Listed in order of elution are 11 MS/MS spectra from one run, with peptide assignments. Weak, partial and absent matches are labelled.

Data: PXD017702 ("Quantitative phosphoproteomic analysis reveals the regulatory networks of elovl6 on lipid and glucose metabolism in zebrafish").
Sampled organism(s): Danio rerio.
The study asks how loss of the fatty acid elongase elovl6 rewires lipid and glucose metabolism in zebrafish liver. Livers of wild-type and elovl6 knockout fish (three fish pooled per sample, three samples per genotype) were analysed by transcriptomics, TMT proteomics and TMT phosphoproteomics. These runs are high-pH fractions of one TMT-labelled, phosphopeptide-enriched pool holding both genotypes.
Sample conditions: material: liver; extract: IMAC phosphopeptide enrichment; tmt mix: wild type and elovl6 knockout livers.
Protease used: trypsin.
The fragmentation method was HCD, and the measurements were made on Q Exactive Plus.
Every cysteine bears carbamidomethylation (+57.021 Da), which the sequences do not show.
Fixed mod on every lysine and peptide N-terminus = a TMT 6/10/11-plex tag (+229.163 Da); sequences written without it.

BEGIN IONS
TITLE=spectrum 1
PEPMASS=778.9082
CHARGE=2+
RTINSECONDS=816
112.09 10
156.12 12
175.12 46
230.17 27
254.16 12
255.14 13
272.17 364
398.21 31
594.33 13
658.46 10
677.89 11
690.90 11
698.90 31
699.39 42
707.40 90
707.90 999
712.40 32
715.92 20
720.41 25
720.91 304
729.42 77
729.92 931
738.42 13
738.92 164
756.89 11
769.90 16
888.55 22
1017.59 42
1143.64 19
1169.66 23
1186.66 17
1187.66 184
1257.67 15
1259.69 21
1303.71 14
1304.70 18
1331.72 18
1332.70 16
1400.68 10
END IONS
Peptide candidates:
* AKTEETS[+79.9663]PR (very high, 98%)
Error: +0.4 ppm; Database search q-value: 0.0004; Residues the ladder does not order: A1-K2, T3-E4, T6-S7
Peak identities: [(112.09, "immonium R-NH3"), (175.12, "y1+"), (230.17, "intact tag"), (254.16, "y2-H2O+"), (255.14, "y2-NH3+"), (272.17, "y2+"), (594.33, "b7-H3PO4++"), (658.46, "b2+"), (729.92, "prec-H3PO4++"), (769.90, "prec-H2O++"), (888.55, "b4+"), (1017.59, "b5+"), (1187.66, "b7-H3PO4+")]

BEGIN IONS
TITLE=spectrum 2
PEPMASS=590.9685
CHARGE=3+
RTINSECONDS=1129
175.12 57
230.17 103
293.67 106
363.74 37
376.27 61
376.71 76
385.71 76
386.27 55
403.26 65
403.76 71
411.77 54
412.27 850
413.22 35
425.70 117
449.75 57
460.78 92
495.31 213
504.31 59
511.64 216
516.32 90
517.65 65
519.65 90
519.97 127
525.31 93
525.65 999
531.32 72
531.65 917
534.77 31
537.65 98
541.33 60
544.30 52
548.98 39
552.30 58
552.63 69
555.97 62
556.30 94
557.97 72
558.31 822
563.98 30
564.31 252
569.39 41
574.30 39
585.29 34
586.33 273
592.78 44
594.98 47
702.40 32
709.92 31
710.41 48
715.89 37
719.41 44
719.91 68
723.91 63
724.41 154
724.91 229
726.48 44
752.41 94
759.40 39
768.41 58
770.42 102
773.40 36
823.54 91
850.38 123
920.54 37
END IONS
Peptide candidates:
* RMS[+79.9663]PS[+79.9663]PPPKR (very high, 99%)
Error: +1.0 ppm; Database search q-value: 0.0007; Residues the ladder does not order: M2-S3, P4-S5, P7-K9
Peak identities: [(175.12, "y1+"), (230.17, "intact tag"), (293.67, "b3-H3PO4++"), (363.74, "y4++"), (386.27, "b1+"), (403.76, "y5-NH3++"), (412.27, "y5++"), (425.70, "b5-H3PO4++"), (495.31, "y7-H3PO4++"), (544.30, "y7++"), (558.31, "prec-H3PO4+++"), (585.29, "prec-NH3+++"), (586.33, "b3-H3PO4+"), (726.48, "y4+"), (823.54, "y5+"), (850.38, "b5-H3PO4+")]

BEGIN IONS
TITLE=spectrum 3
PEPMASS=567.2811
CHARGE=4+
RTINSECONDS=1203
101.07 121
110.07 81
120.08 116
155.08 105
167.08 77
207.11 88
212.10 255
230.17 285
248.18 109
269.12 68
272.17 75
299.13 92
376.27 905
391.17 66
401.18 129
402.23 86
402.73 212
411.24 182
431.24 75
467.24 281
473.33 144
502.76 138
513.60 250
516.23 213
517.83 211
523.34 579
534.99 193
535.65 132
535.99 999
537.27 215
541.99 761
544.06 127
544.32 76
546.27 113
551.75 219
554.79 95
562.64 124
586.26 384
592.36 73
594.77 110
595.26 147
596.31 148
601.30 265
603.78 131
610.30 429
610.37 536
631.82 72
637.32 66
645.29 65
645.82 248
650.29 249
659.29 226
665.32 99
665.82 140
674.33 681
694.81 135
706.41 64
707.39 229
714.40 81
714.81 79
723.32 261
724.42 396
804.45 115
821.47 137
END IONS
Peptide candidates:
* RHPS[+79.9663]EDASQAGPNSFK (very high, 99%)
Error: +0.3 ppm; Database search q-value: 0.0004; Residues the ladder does not order: R1-D6
Peak identities: [(101.07, "immonium Q"), (110.07, "immonium H"), (120.08, "immonium F"), (155.08, "int(GP)"), (212.10, "int(PN)"), (230.17, "intact tag"), (269.12, "int(GPN)"), (299.13, "int(PNS)"), (376.27, "y1+"), (402.23, "y5-H2O++"), (402.73, "y5-NH3++"), (411.24, "y5++"), (431.24, "y6-NH3++"), (467.24, "b6-H3PO4++"), (502.76, "b7-H3PO4++"), (516.23, "b6++"), (523.34, "y2+"), (546.27, "b8-H3PO4++"), (551.75, "b7++"), (586.26, "b8-H2O++"), (592.36, "y3-H2O+"), (595.26, "b8++"), (610.30, "b9-H3PO4++"), (610.37, "y3+"), (645.82, "b10-H3PO4++"), (650.29, "b9-H2O++"), (659.29, "b9++"), (674.33, "b11-H3PO4++"), (694.81, "b10++"), (706.41, "y4-H2O+"), (707.39, "y4-NH3+"), (714.81, "b11-NH3++"), (723.32, "b11++"), (724.42, "y4+"), (804.45, "y5-NH3+"), (821.47, "y5+")]

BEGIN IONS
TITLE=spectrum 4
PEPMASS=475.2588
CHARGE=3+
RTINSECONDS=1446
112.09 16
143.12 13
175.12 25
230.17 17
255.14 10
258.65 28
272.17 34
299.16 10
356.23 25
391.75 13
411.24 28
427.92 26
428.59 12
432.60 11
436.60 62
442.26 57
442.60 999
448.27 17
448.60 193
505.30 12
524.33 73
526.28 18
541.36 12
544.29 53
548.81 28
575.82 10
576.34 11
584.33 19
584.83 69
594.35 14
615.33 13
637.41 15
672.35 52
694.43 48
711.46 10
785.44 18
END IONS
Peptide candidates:
* SGS[+79.9663]TAGLLRPR (low, 50%)
* SGST[+79.9663]AGLLRPR (very low, 35%)
* S[+79.9663]GSTAGLLRPR (very low, 15%)
Peak identities, taking the likeliest candidate: [(112.09, "immonium R-NH3"), (175.12, "y1+"), (230.17, "intact tag"), (255.14, "y2-NH3+"), (272.17, "y2+"), (356.23, "y6++"), (391.75, "y7++"), (411.24, "y3-NH3+"), (442.60, "prec-H3PO4+++"), (505.30, "y10-H3PO4++"), (524.33, "y4-NH3+"), (541.36, "y4+"), (544.29, "b4-H3PO4+"), (576.34, "b10-H3PO4++"), (615.33, "b5-H3PO4+"), (637.41, "y5-NH3+"), (672.35, "b6-H3PO4+"), (694.43, "y6-NH3+"), (711.46, "y6+"), (785.44, "b7-H3PO4+")]

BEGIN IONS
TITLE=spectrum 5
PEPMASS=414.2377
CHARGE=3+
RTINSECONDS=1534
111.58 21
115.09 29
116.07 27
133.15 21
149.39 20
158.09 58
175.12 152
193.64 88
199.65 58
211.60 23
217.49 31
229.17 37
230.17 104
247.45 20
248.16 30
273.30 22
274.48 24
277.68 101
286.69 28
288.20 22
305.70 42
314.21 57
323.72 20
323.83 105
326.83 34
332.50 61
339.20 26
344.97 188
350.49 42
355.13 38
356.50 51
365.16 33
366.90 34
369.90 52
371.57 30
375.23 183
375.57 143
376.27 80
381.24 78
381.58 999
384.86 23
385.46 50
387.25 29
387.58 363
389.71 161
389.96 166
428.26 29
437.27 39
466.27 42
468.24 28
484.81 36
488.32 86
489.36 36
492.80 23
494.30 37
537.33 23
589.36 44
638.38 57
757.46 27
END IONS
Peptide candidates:
* RVS[+79.9663]TLSIR (high, 95%)
Error: +0.8 ppm; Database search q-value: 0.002; Residues the ladder does not order: V2-S3
Peak identities: [(158.09, "y1-NH3+"), (175.12, "y1+"), (193.64, "b1++"), (230.17, "intact tag"), (277.68, "b3-H3PO4++"), (288.20, "y2+"), (314.21, "int(LSI)"), (375.23, "y3+"), (381.58, "prec-H3PO4+++"), (428.26, "b6-H3PO4++"), (484.81, "b7-H3PO4++"), (488.32, "y4+"), (589.36, "y5+"), (757.46, "y7-H3PO4+")]

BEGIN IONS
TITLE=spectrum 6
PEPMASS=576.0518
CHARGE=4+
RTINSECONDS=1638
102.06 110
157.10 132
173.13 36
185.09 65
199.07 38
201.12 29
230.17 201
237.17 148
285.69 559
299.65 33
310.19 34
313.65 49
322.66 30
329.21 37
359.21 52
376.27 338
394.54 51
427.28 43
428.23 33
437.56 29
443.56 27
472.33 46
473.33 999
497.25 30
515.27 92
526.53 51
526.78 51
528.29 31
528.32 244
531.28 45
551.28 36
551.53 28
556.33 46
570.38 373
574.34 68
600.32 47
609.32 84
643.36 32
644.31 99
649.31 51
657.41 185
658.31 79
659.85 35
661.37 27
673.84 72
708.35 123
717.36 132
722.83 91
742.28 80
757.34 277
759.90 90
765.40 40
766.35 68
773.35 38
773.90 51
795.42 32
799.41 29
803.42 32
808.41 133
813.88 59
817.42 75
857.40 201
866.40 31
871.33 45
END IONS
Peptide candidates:
* ES[+79.9663]SEESKESISPPK (moderate, 65%)
* ESS[+79.9663]EESKESISPPK (very low, 35%)
Peak identities, taking the likeliest candidate: [(102.06, "immonium E"), (157.10, "int(SP-CO)"), (173.13, "int(SI-CO)"), (185.09, "int(SP)"), (201.12, "int(SI)"), (230.17, "intact tag"), (237.17, "y2++"), (285.69, "y3++"), (329.21, "y4++"), (359.21, "b1+"), (376.27, "y1+"), (428.23, "b2-H3PO4+"), (473.33, "y2+"), (515.27, "b3-H3PO4+"), (556.33, "int(ESK-H2O)"), (570.38, "y3+"), (574.34, "int(ESK)"), (609.32, "b7-H3PO4++"), (644.31, "b4-H3PO4+"), (649.31, "b7-H2O++"), (657.41, "y4+"), (658.31, "b7++"), (661.37, "int(SKES)"), (673.84, "b8-H3PO4++"), (717.36, "b9-H3PO4++"), (722.83, "b8++"), (742.28, "b4+"), (757.34, "b9-H2O++"), (766.35, "b9++"), (773.35, "b5-H3PO4+"), (773.90, "b10-H3PO4++"), (813.88, "b10-H2O++"), (817.42, "b11-H3PO4++"), (857.40, "b11-H2O++"), (866.40, "b11++"), (871.33, "b5+")]

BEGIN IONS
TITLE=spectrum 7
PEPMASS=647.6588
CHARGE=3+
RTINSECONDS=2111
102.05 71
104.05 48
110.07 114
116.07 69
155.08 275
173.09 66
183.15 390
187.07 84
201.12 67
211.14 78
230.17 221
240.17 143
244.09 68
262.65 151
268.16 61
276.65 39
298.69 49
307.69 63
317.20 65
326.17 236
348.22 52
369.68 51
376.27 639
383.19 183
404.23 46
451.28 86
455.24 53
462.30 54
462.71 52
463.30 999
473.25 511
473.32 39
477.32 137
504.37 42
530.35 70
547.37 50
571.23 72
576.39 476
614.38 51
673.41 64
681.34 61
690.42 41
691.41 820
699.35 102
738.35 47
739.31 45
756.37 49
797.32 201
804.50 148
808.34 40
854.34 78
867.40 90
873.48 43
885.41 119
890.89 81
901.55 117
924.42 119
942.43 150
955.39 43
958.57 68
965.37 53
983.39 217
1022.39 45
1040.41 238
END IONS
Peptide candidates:
* SSS[+79.9663]PEGEGPIDLSK (high, 95%)
Error: +0.0 ppm; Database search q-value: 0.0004; Residues the ladder does not order: P4-E5
Peak identities: [(102.05, "immonium E"), (155.08, "int(GP)"), (183.15, "int(PI-CO)"), (187.07, "int(EG)"), (201.12, "int(LS)"), (211.14, "int(PI)"), (230.17, "intact tag"), (244.09, "int(GEG)"), (268.16, "int(GPI)"), (317.20, "b1+"), (326.17, "int(PID)"), (376.27, "y1+"), (383.19, "int(GPID)"), (404.23, "b2+"), (451.28, "y6++"), (463.30, "y2+"), (473.25, "b3-H3PO4+"), (571.23, "b3+"), (576.39, "y3+"), (673.41, "y4-H2O+"), (691.41, "y4+"), (699.35, "b5-H3PO4+"), (756.37, "b6-H3PO4+"), (797.32, "b5+"), (804.50, "y5+"), (854.34, "b6+"), (885.41, "b7-H3PO4+"), (901.55, "y6+"), (942.43, "b8-H3PO4+"), (955.39, "a7+"), (958.57, "y7+"), (965.37, "b7-H2O+"), (983.39, "b7+"), (1022.39, "b8-H2O+"), (1040.41, "b8+")]

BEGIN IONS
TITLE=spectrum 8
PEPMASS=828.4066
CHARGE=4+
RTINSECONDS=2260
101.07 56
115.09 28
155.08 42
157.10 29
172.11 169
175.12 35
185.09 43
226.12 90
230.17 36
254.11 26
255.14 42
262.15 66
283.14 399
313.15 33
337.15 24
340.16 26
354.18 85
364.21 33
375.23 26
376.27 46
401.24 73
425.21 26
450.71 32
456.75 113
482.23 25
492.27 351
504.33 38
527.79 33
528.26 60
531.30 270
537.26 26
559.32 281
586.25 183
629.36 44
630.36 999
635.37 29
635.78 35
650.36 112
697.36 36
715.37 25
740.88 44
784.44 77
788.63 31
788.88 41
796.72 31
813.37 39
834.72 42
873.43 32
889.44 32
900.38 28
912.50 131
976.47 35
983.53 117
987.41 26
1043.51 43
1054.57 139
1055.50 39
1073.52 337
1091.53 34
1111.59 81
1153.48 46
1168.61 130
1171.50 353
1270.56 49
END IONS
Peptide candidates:
* VSDVPGQAAGGPQSSSSSLVVPSSSSS[+79.9663]PSLSR (moderate, 75%)
* VSDVPGQAAGGPQSSSSSLVVPSSSS[+79.9663]SPSLSR (very low, 15%)
Peak identities, taking the likeliest candidate: [(101.07, "immonium Q"), (155.08, "int(PG)"), (157.10, "int(PS-CO)"), (175.12, "y1+"), (185.09, "int(PS)"), (226.12, "int(PQ)"), (230.17, "intact tag"), (262.15, "y2+"), (283.14, "int(PGQ)"), (313.15, "int(PQS)"), (340.16, "int(GGPQ)"), (354.18, "int(PGQA)"), (375.23, "y3+"), (425.21, "int(PGQAA)"), (482.23, "int(PGQAAG)"), (531.30, "b3+"), (537.26, "y11-H3PO4++"), (559.32, "y5+"), (586.25, "y11++"), (630.36, "b4+"), (635.78, "y12++"), (715.37, "y7-H3PO4+"), (784.44, "b6+"), (889.44, "y9-H3PO4+"), (900.38, "y8+"), (912.50, "b7+"), (976.47, "y10-H3PO4+"), (983.53, "b8+"), (987.41, "y9+"), (1054.57, "b9+"), (1073.52, "y11-H3PO4+"), (1111.59, "b10+"), (1153.48, "y11-H2O+"), (1168.61, "b11+"), (1171.50, "y11+"), (1270.56, "y12+")]

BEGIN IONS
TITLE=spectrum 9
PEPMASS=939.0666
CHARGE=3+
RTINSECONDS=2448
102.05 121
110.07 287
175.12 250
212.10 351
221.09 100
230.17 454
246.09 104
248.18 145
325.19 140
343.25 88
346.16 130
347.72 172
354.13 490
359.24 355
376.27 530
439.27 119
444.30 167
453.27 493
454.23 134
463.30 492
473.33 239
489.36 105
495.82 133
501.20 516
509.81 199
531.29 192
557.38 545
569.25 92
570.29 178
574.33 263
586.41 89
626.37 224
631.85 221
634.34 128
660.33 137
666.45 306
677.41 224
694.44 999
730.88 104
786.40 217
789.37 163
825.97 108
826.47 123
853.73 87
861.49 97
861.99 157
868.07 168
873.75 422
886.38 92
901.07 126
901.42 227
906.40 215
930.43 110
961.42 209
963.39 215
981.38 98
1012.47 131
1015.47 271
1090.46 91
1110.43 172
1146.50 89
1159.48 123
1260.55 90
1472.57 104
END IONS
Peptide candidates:
* ITLHPNLEDS[+79.9663]ES[+79.9663]EGDEEGDALR (very high, 99%)
Error: -2.0 ppm; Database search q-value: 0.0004; Residues the ladder does not order: P5-N6, S10-S12, G14-D15, G18-D19, A20-L21
Peak identities: [(102.05, "immonium E"), (110.07, "immonium H"), (175.12, "y1+"), (230.17, "intact tag"), (325.19, "int(PNL)"), (343.25, "b1+"), (347.72, "b4++"), (359.24, "y3+"), (444.30, "b2+"), (453.27, "b6++"), (454.23, "int(PNLE)"), (509.81, "b7++"), (531.29, "y5+"), (557.38, "b3+"), (569.25, "int(PNLED)"), (574.33, "b8++"), (631.85, "b9++"), (660.33, "y6+"), (666.45, "a4+"), (694.44, "b4+"), (730.88, "b11-H3PO4++"), (789.37, "y7+"), (906.40, "prec-H3PO4+++"), (961.42, "y9+"), (1090.46, "y10+"), (1159.48, "y11-H3PO4+")]

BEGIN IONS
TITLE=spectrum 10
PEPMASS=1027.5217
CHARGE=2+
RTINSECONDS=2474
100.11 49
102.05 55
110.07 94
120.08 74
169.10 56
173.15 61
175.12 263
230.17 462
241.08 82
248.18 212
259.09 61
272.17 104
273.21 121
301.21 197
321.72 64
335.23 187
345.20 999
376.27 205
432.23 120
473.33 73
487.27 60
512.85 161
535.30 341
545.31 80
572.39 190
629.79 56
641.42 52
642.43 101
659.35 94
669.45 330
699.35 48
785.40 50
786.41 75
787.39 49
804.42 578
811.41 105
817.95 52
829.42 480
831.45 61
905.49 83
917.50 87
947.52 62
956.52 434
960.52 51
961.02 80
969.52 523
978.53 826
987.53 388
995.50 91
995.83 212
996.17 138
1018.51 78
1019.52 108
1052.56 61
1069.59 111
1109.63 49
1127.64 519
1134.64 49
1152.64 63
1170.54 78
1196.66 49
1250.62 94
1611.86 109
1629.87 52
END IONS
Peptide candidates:
* NSIDTS[+79.9663]PLLPSSSSALR (moderate, 80%)
* NSIDT[+79.9663]SPLLPSSSSALR (very low, 10%)
Peak identities, taking the likeliest candidate: [(175.12, "y1+"), (230.17, "intact tag"), (659.35, "b4+"), (786.41, "y8-H2O+"), (787.39, "y8-NH3+"), (804.42, "y8+"), (829.42, "b6-H3PO4+"), (917.50, "y9+"), (978.53, "prec-H3PO4++"), (1018.51, "prec-H2O++"), (1109.63, "y11-H2O+"), (1127.64, "y11+"), (1152.64, "b9-H3PO4+"), (1196.66, "y12-H3PO4+"), (1250.62, "b9+")]

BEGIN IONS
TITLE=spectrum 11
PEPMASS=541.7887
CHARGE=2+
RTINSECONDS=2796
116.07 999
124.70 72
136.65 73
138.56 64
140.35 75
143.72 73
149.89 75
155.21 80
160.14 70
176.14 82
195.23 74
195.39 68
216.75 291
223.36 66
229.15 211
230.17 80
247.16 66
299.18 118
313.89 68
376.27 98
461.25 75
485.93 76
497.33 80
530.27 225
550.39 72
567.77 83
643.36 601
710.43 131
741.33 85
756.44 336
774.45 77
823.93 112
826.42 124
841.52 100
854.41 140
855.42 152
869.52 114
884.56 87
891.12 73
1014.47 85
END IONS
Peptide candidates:
* SGSS[+79.9663]LLLP (low, 50%)
* SGSS[+79.9663]ILIP (low, 50%)
Peak identities, taking the likeliest candidate: [(116.07, "y1+"), (229.15, "y2+"), (230.17, "intact tag"), (461.25, "b3+"), (530.27, "b4-H3PO4+"), (643.36, "b5-H3PO4+"), (741.33, "b5+"), (756.44, "b6-H3PO4+"), (826.42, "a6+"), (854.41, "b6+"), (855.42, "b6+ isotope"), (869.52, "b7-H3PO4+")]